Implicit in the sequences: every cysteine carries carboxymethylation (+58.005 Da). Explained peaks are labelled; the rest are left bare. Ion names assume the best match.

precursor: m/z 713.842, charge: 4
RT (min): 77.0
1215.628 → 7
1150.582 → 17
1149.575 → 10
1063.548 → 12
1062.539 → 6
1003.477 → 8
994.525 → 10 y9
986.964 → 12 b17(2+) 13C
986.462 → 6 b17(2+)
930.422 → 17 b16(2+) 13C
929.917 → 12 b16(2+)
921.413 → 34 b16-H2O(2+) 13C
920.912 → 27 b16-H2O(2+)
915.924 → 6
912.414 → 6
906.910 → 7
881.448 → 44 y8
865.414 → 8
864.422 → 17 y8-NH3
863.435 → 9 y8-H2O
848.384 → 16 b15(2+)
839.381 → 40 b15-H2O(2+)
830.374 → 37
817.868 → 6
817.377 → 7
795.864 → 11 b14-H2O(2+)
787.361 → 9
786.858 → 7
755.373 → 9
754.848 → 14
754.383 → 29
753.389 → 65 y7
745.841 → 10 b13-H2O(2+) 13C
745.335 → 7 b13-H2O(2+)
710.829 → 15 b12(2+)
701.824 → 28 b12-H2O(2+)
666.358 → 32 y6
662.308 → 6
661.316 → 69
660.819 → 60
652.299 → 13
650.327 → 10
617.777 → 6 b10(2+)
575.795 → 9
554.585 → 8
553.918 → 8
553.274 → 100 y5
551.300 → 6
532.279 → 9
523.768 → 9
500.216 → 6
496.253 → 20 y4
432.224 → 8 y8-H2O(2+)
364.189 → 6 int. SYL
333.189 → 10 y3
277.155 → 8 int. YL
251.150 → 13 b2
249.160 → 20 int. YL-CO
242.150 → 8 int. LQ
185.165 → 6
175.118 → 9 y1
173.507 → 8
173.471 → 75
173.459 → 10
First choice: LHCLQNHMQASVSTSYLQSLGYSAR
Chance of being right: 0.99
Modifications: only the fixed ones | Formula: C121H190N36O40S2 | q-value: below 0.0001 | Neutral mass: 2851.339 Da | Stretches of unproven order: L1-H2, C3-A10, S11-V12, S13-S15, S23-A24

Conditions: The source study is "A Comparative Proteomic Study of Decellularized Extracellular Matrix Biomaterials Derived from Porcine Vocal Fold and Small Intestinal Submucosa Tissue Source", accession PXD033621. This one is from Sus scrofa. Sample details: material: vocal fold; treatment: native (not decellularized). The digest was prepared with trypsin. MS used: Orbitrap Fusion.